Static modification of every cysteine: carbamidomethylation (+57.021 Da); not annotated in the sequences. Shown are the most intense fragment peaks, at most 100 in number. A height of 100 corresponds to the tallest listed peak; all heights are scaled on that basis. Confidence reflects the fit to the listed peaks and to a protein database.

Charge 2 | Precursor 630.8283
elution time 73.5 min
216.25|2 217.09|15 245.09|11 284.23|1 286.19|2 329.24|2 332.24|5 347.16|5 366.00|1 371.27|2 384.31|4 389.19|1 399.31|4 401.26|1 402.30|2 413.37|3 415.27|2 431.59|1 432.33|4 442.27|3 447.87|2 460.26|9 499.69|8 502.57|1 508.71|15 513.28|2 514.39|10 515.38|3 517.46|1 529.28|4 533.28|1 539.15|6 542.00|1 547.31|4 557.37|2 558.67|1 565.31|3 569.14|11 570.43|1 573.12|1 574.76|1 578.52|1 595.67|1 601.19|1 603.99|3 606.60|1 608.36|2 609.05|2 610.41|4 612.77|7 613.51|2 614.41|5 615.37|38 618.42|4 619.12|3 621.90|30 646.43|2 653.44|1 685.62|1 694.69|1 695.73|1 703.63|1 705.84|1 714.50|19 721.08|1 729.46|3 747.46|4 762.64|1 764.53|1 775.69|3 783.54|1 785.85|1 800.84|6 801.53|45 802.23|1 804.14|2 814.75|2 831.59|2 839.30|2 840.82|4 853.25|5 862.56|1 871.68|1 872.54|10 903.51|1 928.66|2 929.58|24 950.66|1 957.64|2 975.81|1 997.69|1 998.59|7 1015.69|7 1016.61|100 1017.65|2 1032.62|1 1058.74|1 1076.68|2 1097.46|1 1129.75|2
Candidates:
1. MISGASVTDLTR[+10.0083]	secure, 99%
Molecular formula: C45[13C]6H91N11[15N]4O19S; Precursor mass error: +0.1 ppm; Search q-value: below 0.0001; Protein match: DNA repair protein RecN (recN, A0A0H3KCW4); Location: 534-545; Observed mass: 1259.642 Da
Peak assignments: a2 217.09, b2 245.09, y2 286.19, b3 332.24, b4-H2O 371.27, y3 399.31, a5 432.33, b5-H2O 442.27, b5 460.26, y10++ 508.71, y4 514.39, y4 iso1 515.38, b6-H2O 529.28, b6 547.31, y5 615.37, a7 618.42, parent-H2O++ 621.90, b7 646.43, y6 714.50, b8-H2O 729.46, b8 747.46, y7 801.53, y8 872.54, y9 929.58, y10-H2O 998.59, y10 1016.61, y10 iso1 1017.65, b11 1076.68, y11 1129.75

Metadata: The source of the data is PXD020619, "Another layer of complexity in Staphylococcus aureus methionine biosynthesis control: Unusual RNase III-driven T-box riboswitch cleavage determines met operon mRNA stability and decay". Sample source (organism): Staphylococcus aureus subsp. aureus str. Newman. Peptides were generated by digestion with trypsin. Dissociation method: CID. Fragment tolerance: 0.5 m/z.